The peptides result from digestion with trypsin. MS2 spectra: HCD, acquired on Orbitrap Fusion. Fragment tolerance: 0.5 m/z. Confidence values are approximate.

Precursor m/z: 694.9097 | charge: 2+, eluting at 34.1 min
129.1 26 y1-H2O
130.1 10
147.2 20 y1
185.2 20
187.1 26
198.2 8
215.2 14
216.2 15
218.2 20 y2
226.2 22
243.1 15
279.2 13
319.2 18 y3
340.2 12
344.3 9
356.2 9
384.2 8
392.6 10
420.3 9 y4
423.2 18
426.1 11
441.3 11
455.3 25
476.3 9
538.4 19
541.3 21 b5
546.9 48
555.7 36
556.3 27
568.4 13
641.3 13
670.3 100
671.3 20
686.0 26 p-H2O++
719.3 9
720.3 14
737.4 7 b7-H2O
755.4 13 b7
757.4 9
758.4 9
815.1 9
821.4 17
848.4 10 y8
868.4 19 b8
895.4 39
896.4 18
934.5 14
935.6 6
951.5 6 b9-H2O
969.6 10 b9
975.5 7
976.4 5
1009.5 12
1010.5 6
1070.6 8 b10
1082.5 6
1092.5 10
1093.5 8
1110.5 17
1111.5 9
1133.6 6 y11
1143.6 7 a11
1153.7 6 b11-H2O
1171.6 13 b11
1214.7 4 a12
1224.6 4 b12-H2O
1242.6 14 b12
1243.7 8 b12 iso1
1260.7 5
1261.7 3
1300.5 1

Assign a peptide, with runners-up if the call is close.
VRGLDITITTTAK
Assignment confidence: 99%
Competing matches: none in contention

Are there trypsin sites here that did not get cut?
missed=1; after R2.

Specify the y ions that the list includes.
y1, y2, y3, y4, y8 and y11.

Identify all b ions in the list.
b5, b7, b8, b9, b10, b11 and b12.

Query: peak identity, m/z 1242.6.
At m/z 1242.6: b12, corresponding to the first 12 residues (VRGLDITITTTA), charge 1+.